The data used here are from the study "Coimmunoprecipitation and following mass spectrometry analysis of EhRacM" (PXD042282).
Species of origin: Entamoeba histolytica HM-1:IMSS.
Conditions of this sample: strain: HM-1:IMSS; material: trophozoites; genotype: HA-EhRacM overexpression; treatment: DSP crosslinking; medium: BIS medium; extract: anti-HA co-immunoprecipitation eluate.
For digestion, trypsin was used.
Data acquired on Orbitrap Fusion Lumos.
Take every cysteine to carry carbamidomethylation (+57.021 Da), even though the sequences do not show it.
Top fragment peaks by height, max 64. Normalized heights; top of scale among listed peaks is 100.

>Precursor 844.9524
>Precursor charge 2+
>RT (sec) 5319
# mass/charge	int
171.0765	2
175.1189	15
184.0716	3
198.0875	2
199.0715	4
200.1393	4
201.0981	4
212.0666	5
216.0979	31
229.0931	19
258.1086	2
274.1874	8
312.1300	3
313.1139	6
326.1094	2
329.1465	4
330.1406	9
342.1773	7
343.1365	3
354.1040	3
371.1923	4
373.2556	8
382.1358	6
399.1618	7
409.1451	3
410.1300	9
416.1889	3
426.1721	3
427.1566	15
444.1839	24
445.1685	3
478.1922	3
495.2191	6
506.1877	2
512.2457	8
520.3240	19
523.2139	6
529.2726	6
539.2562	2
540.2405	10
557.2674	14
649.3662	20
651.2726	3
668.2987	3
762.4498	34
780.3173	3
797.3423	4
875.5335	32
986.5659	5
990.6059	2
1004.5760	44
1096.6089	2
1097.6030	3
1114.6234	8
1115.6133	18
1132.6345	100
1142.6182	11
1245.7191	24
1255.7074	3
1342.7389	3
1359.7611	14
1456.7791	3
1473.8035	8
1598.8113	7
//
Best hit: TNNNIQEIIEFVVR [very high]
PTMs: none
Chemical formula: C74H121N21O24
Share of listed intensity explained: 83%
Cleavages seen: 12 of 13
Species: Entamoeba histolytica
Identified fragments: y1 175.1189; y2 274.1874; y3 373.2556; y4 520.3240; y5 649.3662; y6 762.4498; y7 875.5335; y8 1004.5760; y9 1132.6345; y10 1245.7191; y11 1359.7611; y12 1473.8035; b2 216.0979; b3 330.1406; b4 444.1839; b5 557.2674; y8-H2O 986.5659; y9-H2O 1114.6234; y9-NH3 1115.6133; y11-NH3 1342.7389; y12-NH3 1456.7791; b2-H2O 198.0875; b2-NH3 199.0715; b3-H2O 312.1300; b3-NH3 313.1139; b4-H2O 426.1721; b4-NH3 427.1566; b5-H2O 539.2562; b5-NH3 540.2405; b6-NH3 668.2987; b7-NH3 797.3423; a4 416.1889; a5 529.2726; NN-CO internal 201.0981; NN internal 229.0931; QE internal 258.1086; NNI internal 342.1773; NNN internal 343.1365; IQE internal 371.1923